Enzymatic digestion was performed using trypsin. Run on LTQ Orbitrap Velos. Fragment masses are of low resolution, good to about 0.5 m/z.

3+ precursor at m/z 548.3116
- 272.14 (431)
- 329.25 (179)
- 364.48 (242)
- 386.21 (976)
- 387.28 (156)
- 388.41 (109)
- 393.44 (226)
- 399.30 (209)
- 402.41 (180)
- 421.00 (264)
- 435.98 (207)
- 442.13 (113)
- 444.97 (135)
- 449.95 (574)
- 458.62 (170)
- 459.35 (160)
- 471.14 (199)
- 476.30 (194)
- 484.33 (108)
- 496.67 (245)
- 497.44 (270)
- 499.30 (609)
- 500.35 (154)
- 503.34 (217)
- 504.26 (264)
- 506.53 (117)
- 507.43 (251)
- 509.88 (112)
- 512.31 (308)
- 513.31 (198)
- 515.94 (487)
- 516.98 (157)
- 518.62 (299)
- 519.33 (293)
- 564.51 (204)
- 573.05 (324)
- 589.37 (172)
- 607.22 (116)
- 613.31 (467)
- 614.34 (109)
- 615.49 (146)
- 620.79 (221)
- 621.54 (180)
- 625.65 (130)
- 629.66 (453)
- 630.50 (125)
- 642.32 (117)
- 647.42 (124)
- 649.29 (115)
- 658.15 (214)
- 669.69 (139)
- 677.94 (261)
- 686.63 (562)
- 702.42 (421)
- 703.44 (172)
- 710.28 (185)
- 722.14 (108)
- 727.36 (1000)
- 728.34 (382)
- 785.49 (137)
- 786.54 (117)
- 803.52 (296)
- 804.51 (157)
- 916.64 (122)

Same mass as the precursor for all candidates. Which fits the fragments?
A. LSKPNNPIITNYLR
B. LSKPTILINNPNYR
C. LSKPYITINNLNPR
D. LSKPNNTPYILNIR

Answer: C
Count the b and y ions that match: 4 for A, 3 for B, 21 for C and 8 for D.

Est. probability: 0.99
Ion assignments: {"272.14": "y(2)", "329.25": "b(3)", "386.21": "y(3)", "387.28": "y(3) 13C", "402.41": "b(7)^2+", "421.00": "y(7)^2+", "449.95": "b(8)-H2O^2+", "499.30": "y(4)", "500.35": "y(4) 13C", "515.94": "b(9)^2+", "573.05": "b(10)^2+", "589.37": "b(5)", "613.31": "y(5)", "614.34": "y(5) 13C", "629.66": "b(11)^2+", "658.15": "y(11)^2+", "686.63": "b(12)^2+", "702.42": "b(6)", "703.44": "b(6) 13C", "722.14": "y(12)^2+", "727.36": "y(6)", "728.34": "y(6) 13C", "785.49": "b(7)-H2O", "803.52": "b(7)", "804.51": "b(7) 13C", "916.64": "b(8)"}